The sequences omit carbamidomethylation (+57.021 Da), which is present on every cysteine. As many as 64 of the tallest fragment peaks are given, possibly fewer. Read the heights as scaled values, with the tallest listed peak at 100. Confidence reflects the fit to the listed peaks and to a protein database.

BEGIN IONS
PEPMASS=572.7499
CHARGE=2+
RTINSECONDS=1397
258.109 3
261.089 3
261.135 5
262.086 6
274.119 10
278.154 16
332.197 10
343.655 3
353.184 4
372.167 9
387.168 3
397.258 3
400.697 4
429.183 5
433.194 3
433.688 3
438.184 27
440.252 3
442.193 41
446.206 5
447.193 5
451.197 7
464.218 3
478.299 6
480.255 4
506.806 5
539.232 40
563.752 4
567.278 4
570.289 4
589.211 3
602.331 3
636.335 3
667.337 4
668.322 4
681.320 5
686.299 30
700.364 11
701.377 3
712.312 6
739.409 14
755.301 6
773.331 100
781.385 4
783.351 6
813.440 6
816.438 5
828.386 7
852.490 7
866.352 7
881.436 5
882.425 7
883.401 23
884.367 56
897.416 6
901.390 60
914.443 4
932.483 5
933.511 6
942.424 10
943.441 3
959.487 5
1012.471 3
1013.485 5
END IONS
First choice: GWQSFTCMK (99%)
Chemical formula: C50H73N13O14S2; Calculated mass: 1143.4841 Da; Precursor mass error: +1.0 ppm; Explained intensity: 58%; Source protein: Uncharacterized protein (MXAN_4033, Q1D561); Taxon: Myxococcus xanthus; Precursor neutral mass: 1143.485 Da; Stretches of unproven order: G1-W2, M8-K9
Annotated peaks: {"int TC": 262.086, "y2": 278.154, "y5++": 343.655, "b3": 372.167, "y6++": 387.168, "y3": 438.184, "y7-H2O++": 442.193, "y7++": 451.197, "y4": 539.232, "y5": 686.299, "y6": 773.331, "y7-NH3": 884.367, "y7": 901.390}

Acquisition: In terms of species, the sample is from Myxococcus xanthus DK 1622. Conditions of this sample: strain: DK1622 background; material: cells. Peptides were produced with trypsin as the protease. Instrument: Orbitrap Exploris 480; fragmentation: HCD.